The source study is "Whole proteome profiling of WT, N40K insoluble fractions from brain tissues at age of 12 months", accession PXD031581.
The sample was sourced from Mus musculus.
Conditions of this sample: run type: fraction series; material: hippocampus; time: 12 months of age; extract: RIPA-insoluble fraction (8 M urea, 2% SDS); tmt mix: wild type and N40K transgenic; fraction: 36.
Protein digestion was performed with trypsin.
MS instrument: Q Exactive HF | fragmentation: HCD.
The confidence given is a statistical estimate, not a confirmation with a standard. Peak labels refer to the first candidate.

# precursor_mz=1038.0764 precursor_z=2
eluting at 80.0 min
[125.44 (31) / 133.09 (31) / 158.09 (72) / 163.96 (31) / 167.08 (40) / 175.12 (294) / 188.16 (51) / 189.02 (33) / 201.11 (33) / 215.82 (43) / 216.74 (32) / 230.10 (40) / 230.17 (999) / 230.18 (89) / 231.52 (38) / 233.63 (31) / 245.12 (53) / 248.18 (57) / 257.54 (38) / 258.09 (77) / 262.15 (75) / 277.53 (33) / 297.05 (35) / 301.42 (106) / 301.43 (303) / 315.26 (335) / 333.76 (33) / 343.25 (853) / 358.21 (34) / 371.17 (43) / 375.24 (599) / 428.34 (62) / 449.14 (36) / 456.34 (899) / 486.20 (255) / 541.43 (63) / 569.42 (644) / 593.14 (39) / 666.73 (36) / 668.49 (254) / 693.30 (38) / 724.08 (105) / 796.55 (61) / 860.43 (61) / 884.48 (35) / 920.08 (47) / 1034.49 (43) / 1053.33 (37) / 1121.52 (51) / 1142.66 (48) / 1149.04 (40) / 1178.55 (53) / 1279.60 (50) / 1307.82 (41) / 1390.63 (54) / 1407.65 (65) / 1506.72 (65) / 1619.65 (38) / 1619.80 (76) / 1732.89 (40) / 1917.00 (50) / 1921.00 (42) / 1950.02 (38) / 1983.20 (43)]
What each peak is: 175.12 -> y1, 262.15 -> y2, 375.24 -> y3, 860.43 -> y7, 1034.49 -> y9, 1121.52 -> y10, 1178.55 -> y11, 1279.60 -> y12, 1407.65 -> y13, 1506.72 -> y14, 1619.80 -> y15, 1732.89 -> y16, 343.25 -> b1, 456.34 -> b2, 569.42 -> b3, 668.49 -> b4, 796.55 -> b5, 158.09 -> y1-NH3, 245.12 -> y2-NH3, 358.21 -> y3-NH3, 1390.63 -> y13-NH3, 315.26 -> a1, 428.34 -> a2, 541.43 -> a3, 230.10 -> int PC(cam)-CO, 258.09 -> int PC(cam), 371.17 -> int PC(cam)L, 486.20 -> int PC(cam)LD, 230.17 -> cleaved tag
Possible peptides:
1. (tmt)-LLLVQTGSSSPC(cam)LDLSR 99%
Elemental formula: C86[13C]4H156N23[15N]O29S; Calculated monoisotopic mass: 2074.1295 Da; Mass error: +4.2 ppm; Explained intensity: 78%; Bonds covered: 12 of 16; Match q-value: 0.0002; Source protein: Isoform 2 of 4'-phosphopantetheine phosphatase (Pank4, Q80YV4-2); Precursor neutral mass: 2074.138 Da